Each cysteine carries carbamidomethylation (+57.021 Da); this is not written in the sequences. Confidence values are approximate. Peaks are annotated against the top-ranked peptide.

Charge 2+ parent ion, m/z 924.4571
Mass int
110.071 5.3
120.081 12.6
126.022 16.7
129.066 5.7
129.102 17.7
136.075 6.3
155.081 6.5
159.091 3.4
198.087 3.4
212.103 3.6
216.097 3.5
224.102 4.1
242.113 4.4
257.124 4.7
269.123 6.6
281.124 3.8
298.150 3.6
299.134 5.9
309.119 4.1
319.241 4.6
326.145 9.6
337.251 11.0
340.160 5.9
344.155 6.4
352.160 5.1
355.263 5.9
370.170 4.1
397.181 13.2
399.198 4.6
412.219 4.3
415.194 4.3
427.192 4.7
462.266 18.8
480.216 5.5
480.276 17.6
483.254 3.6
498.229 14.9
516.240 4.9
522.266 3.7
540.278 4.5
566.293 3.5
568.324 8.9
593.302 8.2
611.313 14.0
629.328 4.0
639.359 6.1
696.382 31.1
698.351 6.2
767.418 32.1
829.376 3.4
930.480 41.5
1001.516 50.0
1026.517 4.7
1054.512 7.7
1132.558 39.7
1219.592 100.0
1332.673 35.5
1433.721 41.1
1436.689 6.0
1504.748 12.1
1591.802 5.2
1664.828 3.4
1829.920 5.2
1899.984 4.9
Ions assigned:
imm F 120.08
b2 129.07
imm Y 136.08
internal AGS-H2O 198.09
internal AGS 216.10
b4 257.12
b5-H2O 326.15
b5 344.16
b6-H2O 397.18
y3 412.22
b6 415.19
b7-H2O 498.23
b7 516.24
y4 568.32
b8-H2O 611.31
b8 629.33
y5 639.36
y6 696.38
b9-H2O 698.35
y7 767.42
y8 930.48
y9 1001.52
y10 1132.56
y11 1219.59
y12 1332.67
y13 1433.72
b16 1436.69
y14 1504.75
y15 1591.80
b18-H2O 1664.83
Possible peptides: {"AGAGSATLSMAYAGARFVF": "99%"}
Modified residues: none
Elemental formula: C83H126N22O24S
Calculated monoisotopic mass: 1846.9036 Da
Error: -2.1 ppm
Bond coverage: 14 of 18
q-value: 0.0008
Taxon: Mus musculus
Precursor neutral mass: 1846.900 Da

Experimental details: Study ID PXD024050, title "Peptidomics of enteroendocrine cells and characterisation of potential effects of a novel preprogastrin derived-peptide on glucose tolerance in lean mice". Biological source: Mus musculus. There was no protease digestion in this experiment. Which instrument? Q Exactive.